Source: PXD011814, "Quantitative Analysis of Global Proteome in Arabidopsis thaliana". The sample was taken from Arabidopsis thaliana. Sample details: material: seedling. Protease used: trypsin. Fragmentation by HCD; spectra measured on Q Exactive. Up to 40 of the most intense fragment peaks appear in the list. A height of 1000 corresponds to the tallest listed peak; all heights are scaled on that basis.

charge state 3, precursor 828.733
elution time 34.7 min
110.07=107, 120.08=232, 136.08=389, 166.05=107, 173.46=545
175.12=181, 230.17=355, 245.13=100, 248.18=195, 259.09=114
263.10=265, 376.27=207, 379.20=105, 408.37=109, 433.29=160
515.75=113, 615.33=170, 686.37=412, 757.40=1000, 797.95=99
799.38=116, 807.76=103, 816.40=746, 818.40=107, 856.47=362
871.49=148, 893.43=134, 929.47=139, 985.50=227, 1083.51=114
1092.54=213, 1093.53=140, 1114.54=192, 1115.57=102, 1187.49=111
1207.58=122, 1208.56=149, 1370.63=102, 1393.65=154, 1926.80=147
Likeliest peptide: [TMT6plex]-AAEGGAAVEEYDYLPFFYSR - 0.99
Elemental formula: C113[13C]4H163N24[15N]O35; Calculated mass: 2483.1848 Da; Matched intensity: 62%; Backbone bonds with an ion: 11 of 19; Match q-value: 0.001; Observed mass: 2483.177 Da
Annotated peaks: 120.08 imm F | 136.08 imm Y | 175.12 y1+ | 230.17 intact tag | 245.13 y2-NH3+ | 259.09 internal EE | 615.33 b5+ | 686.37 b6+ | 757.40 b7+ | 799.38 y6-NH3+ | 816.40 y6+ | 856.47 b8+ | 929.47 y7+ | 985.50 b9+ | 1083.51 y19-H2O++ | 1092.54 y8+ | 1114.54 b10+ | 1207.58 y9+ | 1370.63 y10+